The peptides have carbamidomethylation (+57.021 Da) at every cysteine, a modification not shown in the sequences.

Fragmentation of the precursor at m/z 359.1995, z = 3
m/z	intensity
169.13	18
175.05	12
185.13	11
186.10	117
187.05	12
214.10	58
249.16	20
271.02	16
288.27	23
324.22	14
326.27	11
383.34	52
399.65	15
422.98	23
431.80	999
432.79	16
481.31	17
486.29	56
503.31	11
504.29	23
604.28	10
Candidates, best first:
1. NVPNLHVM(ox)K(+8) 99%
Formula: C40[13C]6H78N12[15N]2O13S
Cleavages seen: 1 of 8
Order taken from the database: N1-V2, P3-K9
Peak annotations:
431.80  y7 2+
288.27  y7 3+
214.10  b2
186.10  a2

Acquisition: In terms of species, the sample is from Homo sapiens. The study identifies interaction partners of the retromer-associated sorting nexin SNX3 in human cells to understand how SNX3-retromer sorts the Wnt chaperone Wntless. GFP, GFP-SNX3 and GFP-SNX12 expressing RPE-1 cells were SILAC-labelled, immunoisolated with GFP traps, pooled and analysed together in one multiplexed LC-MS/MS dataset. Sample details: strain: RPE-1; material: cell lysate; extract: GFP nanotrap immunoprecipitation; silac channels: GFP (light), GFP-SNX3 (medium), GFP-SNX12 (heavy). The enzyme used for digestion was trypsin. MS2 spectra: CID, acquired on LTQ Orbitrap Velos. Fragment masses are of low resolution, good to about 0.5 m/z.